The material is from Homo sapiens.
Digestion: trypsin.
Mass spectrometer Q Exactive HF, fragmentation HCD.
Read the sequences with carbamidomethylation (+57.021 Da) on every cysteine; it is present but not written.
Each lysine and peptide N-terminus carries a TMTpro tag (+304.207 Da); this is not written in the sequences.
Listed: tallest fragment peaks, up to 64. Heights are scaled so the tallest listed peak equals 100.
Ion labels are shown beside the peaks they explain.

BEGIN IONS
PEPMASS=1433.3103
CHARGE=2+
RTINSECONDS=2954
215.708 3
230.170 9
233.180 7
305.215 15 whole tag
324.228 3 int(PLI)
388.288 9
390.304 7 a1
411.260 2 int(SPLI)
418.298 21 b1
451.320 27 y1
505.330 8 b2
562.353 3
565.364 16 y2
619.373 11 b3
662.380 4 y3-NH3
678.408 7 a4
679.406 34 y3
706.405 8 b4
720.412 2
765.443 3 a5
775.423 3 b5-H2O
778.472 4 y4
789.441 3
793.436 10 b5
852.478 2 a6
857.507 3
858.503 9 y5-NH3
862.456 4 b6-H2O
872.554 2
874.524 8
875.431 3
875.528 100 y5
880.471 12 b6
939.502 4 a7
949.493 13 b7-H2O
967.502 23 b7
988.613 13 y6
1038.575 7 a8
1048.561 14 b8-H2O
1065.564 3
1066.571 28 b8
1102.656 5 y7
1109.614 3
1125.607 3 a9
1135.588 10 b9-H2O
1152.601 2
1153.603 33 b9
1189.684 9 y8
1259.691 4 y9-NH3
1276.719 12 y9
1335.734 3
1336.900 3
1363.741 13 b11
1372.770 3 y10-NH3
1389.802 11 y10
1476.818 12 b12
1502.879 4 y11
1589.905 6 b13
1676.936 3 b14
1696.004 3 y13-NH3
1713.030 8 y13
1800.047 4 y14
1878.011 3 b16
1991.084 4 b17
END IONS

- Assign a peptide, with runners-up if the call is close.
  LSNSSSSVSPLILSSNLPVNNK
Estimated probability: 99%
Other contenders: none